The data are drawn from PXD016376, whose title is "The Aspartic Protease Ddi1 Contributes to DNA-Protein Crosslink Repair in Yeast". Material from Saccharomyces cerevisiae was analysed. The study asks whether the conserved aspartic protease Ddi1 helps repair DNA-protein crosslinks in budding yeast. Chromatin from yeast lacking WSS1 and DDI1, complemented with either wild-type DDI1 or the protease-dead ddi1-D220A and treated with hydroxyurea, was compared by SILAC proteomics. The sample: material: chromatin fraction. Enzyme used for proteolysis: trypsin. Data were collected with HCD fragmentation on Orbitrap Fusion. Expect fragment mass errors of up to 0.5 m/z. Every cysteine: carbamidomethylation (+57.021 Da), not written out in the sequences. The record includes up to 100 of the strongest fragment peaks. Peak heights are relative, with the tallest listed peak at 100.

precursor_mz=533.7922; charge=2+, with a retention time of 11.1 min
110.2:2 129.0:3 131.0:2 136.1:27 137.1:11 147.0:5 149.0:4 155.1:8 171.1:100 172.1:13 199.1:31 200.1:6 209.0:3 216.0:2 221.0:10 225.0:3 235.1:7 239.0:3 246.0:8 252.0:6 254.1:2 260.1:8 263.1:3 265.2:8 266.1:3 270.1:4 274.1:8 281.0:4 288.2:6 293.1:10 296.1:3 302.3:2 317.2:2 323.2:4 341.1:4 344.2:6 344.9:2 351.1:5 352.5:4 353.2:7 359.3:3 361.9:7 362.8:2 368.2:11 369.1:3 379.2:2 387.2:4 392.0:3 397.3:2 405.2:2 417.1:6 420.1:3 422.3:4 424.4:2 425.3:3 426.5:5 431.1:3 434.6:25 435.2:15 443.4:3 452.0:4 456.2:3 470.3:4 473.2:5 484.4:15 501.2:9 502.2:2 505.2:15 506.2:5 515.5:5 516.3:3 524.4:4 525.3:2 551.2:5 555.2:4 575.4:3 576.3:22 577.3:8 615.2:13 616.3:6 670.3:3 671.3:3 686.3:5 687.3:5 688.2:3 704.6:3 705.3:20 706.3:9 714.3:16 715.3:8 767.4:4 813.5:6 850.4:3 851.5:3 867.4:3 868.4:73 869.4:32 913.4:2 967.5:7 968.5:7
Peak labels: 155.1 = y1 +K[+8.0142]; 254.1 = y2 +V; 368.2 = y3 +N; 505.2 = y4 +H; 576.3 = y5 +A; 705.3 = y6 +E; 868.4 = y7 +Y; 434.6 = y7²⁺; 967.5 = y8 +V; 484.4 = y8²⁺; 199.1 = b2 +VV; 813.5 = b7; 351.1 = y3-NH3; 687.3 = y6-H2O; 850.4 = y7-H2O; 473.2 = b4-H2O; 171.1 = a2; 136.1 = Y immonium; 369.1 = y3 iso1; 506.2 = y4 iso1; 577.3 = y5 iso1; 688.2 = y6-H2O iso1; 706.3 = y6 iso1; 869.4 = y7 iso1
Interpretation: VVYEAHNVK[+8.0142] (confidence 99%)
Explained intensity: 54% | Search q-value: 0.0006 | Source protein: Acetyl-coenzyme A synthetase 2 (ACS2, P52910) | Protein positions: 8-16 | Species: Saccharomyces cerevisiae | Observed mass: 1065.570 Da